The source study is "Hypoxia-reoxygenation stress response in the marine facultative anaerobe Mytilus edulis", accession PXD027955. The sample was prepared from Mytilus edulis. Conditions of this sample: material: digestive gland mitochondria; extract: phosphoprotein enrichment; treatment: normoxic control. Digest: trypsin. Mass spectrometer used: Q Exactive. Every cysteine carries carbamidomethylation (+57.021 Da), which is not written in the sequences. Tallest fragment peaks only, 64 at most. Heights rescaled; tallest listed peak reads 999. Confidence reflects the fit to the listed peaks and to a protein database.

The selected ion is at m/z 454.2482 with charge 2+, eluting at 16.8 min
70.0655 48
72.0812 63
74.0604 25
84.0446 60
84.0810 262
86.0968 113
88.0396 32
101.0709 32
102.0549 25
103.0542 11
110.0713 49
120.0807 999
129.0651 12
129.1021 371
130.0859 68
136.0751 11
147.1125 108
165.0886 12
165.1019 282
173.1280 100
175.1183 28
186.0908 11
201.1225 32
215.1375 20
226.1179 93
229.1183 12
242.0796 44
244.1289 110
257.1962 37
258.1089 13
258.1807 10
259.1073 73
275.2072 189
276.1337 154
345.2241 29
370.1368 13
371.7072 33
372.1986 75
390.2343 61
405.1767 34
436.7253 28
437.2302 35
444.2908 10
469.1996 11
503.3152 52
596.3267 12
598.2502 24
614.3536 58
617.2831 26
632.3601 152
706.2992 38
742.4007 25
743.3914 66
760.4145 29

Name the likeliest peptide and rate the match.
#1 FQEIDKK (99%)

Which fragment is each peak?
84.0446: immonium E-H2O, 84.0810: immonium K-NH3, 86.0968: immonium L/I, 88.0396: immonium D, 101.0709: immonium Q, 102.0549: immonium E, 120.0807: immonium F, 129.1021: y1-H2O, 130.0859: y1-NH3, 147.1125: y1, 201.1225: internal ID-CO, 229.1183: internal ID, 244.1289: internal DK, 257.1962: y2-H2O, 258.1089: internal QE, 258.1807: y2-NH3, 259.1073: b2-NH3, 275.2072: y2, 276.1337: b2, 371.7072: y6-H2O++, 372.1986: y6-NH3++, 390.2343: y3, 405.1767: b3, 503.3152: y4, 614.3536: y5-H2O, 632.3601: y5, 742.4007: y6-H2O, 743.3914: y6-NH3, 760.4145: y6